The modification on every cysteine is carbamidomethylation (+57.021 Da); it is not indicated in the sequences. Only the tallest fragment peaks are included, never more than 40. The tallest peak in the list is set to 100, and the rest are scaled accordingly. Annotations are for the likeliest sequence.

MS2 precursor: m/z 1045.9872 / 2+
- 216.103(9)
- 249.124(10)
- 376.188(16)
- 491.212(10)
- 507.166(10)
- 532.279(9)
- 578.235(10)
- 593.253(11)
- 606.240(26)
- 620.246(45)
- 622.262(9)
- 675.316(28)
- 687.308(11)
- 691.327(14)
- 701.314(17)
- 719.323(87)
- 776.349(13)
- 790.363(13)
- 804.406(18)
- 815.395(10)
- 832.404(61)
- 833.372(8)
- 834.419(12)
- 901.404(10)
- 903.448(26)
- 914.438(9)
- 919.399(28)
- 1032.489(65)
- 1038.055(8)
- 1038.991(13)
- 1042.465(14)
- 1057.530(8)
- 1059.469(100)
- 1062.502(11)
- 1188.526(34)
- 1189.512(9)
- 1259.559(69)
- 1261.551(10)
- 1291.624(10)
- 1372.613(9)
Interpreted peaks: 675.316 -> y6 | 776.349 -> y7 | 833.372 -> y8 | 1059.469 -> y10 | 1188.526 -> y11 | 1259.559 -> y12 | 1372.613 -> y13 | 376.188 -> b3 | 620.246 -> b5 | 719.323 -> b6 | 832.404 -> b7 | 903.448 -> b8 | 1032.489 -> b9 | 701.314 -> b6-H2O | 691.327 -> a6 | 804.406 -> a7 | 491.212 -> internal FEDV
Call: IDFEDVIAEPEGTHSFDGI, 0.99
Mods: none
Theoretical neutral mass: 2089.9480 Da
Mass error: +5.6 ppm
Intensity explained: 70%
Bonds covered: 9 of 18
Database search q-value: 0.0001
Neutral mass: 2089.960 Da
Specificity: one end was not made by the enzyme
Residues whose order the peaks leave open: I1-F3, E4-D5, P10-E11, H14-I19

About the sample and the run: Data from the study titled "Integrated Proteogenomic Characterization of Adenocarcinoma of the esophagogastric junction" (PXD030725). Taxon: Homo sapiens. Recorded for this sample: material: esophagogastric junction tissue. Cleaved with trypsin. Instrument | autoflex.